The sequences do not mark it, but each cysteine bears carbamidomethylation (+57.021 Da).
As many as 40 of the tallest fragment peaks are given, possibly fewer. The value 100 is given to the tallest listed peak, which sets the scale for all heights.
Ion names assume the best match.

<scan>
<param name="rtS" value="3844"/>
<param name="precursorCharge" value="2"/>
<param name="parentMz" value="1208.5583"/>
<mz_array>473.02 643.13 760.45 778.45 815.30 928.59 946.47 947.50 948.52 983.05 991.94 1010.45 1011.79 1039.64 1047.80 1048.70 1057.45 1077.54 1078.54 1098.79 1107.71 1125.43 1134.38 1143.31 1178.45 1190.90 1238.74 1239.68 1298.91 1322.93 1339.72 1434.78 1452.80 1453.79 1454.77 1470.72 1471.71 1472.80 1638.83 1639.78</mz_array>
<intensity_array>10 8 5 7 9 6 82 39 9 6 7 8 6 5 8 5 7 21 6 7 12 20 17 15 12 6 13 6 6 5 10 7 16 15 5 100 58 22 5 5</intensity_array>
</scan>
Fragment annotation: 946.47: y9; 1077.54: y10 +M; 1178.45: y11 +T; 1638.83: y15; 778.45: b7; 1010.45: b9 +TM; 1125.43: b10 +D; 1238.74: b11 +I; 1339.72: b12 +T; 1470.72: b13 +M; 1143.31: b21++; 928.59: y9-H2O; 760.45: b7-H2O; 1452.80: b13-H2O; 1107.71: b20++ or b10-H2O; 947.50: y9 13C; 1078.54: y10 13C; 1239.68: b11 13C; 1453.79: b13-H2O 13C; 1471.71: b13 13C; 1639.78: y15 13C
Matches:
  EHSPDLVTMDITMPEMDGITAL	probable
Modifications: none
Formula: C102H166N24O37S3
Monoisotopic mass: 2415.1008 Da
Precursor error: +0.5 ppm
Share of listed intensity explained: 75%
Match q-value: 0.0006
Organism: Bacillus subtilis
Measured neutral mass: 2415.102 Da
Residues the ladder does not order: E1-V7, T8-M9, P14-A21

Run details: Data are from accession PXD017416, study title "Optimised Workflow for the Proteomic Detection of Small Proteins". The origin of the sample is Bacillus subtilis subsp. subtilis str. 168. Conditions of this sample: strain: 168 trp+; material: cells (intracellular proteins); extract: Lys-C digest; method: LTQ Orbitrap Elite, CID. The experiment used CID for fragmentation. Low-resolution MS/MS; allow 0.5 m/z on fragment masses.